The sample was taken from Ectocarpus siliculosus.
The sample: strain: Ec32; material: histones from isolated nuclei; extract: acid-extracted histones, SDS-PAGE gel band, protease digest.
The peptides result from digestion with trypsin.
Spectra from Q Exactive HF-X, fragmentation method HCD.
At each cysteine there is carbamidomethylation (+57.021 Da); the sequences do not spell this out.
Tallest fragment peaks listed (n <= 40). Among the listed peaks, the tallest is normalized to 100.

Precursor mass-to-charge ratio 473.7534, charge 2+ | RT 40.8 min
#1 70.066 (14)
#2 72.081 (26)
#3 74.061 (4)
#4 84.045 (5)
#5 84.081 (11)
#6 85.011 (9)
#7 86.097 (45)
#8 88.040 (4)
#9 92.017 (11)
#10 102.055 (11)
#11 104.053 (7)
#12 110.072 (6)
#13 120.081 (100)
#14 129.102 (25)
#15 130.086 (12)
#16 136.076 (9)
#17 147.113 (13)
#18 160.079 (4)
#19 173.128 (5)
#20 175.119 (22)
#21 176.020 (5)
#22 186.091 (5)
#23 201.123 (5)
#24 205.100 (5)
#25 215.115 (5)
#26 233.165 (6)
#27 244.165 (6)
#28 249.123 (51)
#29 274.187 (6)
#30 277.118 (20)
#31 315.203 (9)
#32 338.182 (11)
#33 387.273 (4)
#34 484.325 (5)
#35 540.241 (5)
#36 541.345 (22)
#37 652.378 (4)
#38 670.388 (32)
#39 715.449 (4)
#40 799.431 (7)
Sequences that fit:
#1 FEEGPIVR - 0.99
PTMs: none | Formula: C43H67N11O13 | Explained intensity: 67% | Backbone bonds with an ion: 7 of 7 | From protein: Uncharacterized protein (Esi_0000_0239, D8LB46) | Organism: Ectocarpus siliculosus | Order not shown by the fragments: none
Fragment assignments:
| m/z | ion |
|---|---|
| 70.066 | immonium P |
| 72.081 | immonium V |
| 84.045 | immonium E-H2O |
| 86.097 | immonium L/I |
| 102.055 | immonium E |
| 120.081 | immonium F |
| 175.119 | y1 |
| 249.123 | a2 |
| 274.187 | y2 |
| 277.118 | b2 |
| 387.273 | y3 |
| 484.325 | y4 |
| 541.345 | y5 |
| 652.378 | y6-H2O |
| 670.388 | y6 |
| 799.431 | y7 |